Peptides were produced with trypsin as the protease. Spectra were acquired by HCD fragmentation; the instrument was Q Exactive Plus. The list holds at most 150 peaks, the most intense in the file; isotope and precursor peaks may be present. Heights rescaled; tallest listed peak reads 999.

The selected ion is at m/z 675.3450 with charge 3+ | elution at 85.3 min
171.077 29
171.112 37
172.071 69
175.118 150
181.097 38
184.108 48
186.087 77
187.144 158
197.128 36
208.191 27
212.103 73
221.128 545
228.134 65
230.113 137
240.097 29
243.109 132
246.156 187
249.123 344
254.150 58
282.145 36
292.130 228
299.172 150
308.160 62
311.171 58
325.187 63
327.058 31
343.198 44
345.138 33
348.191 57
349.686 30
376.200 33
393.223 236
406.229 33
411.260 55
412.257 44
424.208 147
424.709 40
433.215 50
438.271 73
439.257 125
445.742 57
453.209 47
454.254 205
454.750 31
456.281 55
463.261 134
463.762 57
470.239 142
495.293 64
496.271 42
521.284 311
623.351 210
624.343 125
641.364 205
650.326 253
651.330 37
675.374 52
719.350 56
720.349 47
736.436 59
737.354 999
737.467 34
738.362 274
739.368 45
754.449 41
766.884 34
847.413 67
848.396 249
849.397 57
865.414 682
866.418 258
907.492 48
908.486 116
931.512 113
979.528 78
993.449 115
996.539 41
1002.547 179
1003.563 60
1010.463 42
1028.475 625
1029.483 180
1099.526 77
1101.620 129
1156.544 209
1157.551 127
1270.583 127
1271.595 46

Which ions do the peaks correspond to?
y(1) 175.118
y(2) 246.156
y(3) 393.223
y(4) 521.284
y(5) 650.326
y(6) 737.354
y(7) 865.414
y(7)(2+) 433.215
y(8) 1028.475
y(9) 1099.526
y(10) 1156.544
y(11) 1270.583
b(2) 230.113
b(3) 343.198
b(4) 456.281
b(6) 641.364
b(7) 754.449
b(10) 996.539
y(3)-NH3 376.200
y(6)-H2O 719.350
y(7)-H2O 847.413
y(7)-NH3 848.396
y(7)-H2O(2+) 424.208
y(8)-H2O 1010.463
b(2)-H2O 212.103
b(3)-H2O 325.187
b(4)-H2O 438.271
b(4)-NH3 439.257
b(5)-H2O 495.293
b(5)-NH3 496.271
b(6)-H2O 623.351
b(6)-NH3 624.343
b(7)-H2O 736.436
b(9)-H2O 907.492
b(9)-NH3 908.486
b(10)-NH3 979.528
int. LG 171.112
int. NG 172.071
int. GQ 186.087
int. IN 228.134
int. NGA 243.109
int. YQ 292.130
int. LGQ 299.172
int. QSE 345.138
int. LLGQ 412.257
y(7)-H2O(2+) M+1 424.709
y(5) M+1 651.330
y(6)-H2O M+1 720.349
y(6) M+1 738.362
y(6) M+2 739.368
y(7)-NH3 M+1 849.397
y(7) M+1 866.418
y(8) M+1 1029.483
y(10) M+1 1157.551
y(11) M+1 1271.595

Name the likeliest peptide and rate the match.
{"QTLLGQINGAYQSEQFAR": "99%"}

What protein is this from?
Putative NAD(P)H nitroreductase YodC (yodC, P81102, Bacillus subtilis), residues 109 to 126.